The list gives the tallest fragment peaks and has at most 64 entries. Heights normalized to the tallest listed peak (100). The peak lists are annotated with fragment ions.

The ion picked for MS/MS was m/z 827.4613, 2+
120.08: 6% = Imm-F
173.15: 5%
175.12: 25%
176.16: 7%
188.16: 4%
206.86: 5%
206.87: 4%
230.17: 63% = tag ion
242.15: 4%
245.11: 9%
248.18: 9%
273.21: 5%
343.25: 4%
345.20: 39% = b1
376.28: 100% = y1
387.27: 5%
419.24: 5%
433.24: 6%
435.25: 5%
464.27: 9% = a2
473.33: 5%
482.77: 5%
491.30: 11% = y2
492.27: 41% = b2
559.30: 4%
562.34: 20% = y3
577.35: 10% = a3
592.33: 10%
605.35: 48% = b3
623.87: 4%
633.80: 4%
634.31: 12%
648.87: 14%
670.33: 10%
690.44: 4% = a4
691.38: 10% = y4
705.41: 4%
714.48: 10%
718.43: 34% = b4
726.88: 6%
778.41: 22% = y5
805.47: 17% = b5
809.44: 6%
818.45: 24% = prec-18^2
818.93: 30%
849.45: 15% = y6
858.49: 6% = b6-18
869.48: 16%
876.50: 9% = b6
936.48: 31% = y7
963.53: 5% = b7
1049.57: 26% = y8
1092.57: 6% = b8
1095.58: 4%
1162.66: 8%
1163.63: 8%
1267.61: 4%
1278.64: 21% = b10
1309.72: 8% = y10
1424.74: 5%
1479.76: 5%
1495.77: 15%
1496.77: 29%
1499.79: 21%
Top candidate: (tmt)-DFILSASEADK(tmt) (99%)
PTMs: a TMT 6/10/11-plex tag on the N-terminus and a TMT 6/10/11-plex tag on K11; Calculated mass: 1652.9027 Da; Share of listed intensity explained: 63%; Bonds covered: 10 of 10; Measured neutral mass: 1652.908 Da; Order not fixed by the main ion series: none

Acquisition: Organism of origin: Oceanidesulfovibrio marinus. Recorded for this sample: run type: fraction series; strain: CS1; material: cells. Digestion protease: trypsin. How were the spectra acquired? On Q Exactive Plus, using HCD.